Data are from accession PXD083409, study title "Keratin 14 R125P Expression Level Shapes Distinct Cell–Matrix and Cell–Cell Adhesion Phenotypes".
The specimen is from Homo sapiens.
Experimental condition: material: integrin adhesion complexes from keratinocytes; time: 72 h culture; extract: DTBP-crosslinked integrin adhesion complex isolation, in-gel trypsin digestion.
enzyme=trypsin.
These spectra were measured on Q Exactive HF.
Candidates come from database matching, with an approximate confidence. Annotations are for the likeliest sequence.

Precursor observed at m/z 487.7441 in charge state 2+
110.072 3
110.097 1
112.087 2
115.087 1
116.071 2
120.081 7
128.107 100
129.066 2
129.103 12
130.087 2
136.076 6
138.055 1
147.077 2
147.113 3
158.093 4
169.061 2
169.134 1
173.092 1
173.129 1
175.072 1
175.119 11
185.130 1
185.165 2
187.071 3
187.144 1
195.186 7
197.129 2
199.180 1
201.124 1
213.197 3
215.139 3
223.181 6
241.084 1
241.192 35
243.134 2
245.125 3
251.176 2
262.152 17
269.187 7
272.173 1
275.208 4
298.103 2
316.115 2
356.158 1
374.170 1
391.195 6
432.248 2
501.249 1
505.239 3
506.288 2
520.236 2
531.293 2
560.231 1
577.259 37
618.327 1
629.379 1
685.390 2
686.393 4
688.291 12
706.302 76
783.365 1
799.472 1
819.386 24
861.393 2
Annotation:
175.119 y1
262.152 y2
391.195 y3
520.236 y4
577.259 y5
706.302 y6
819.386 y7
269.187 b2
158.093 y1-NH3
245.125 y2-NH3
374.170 y3-NH3
560.231 y5-NH3
688.291 y6-H2O
251.176 b2-H2O
128.107 a1
241.192 a2
169.061 internal EG-H2O
187.071 internal EG
215.139 internal LE-CO
243.134 internal LE
298.103 internal EGE-H2O
316.115 internal EGE
112.087 imm. R-NH3
Candidate peptides:
1. (+42.01)-LLEGEESR (prob. 90%)
Modified residues: acetylation on the N-terminus
Calculated monoisotopic mass: 973.4716 Da
Error: +2.1 ppm
Explained intensity: 78%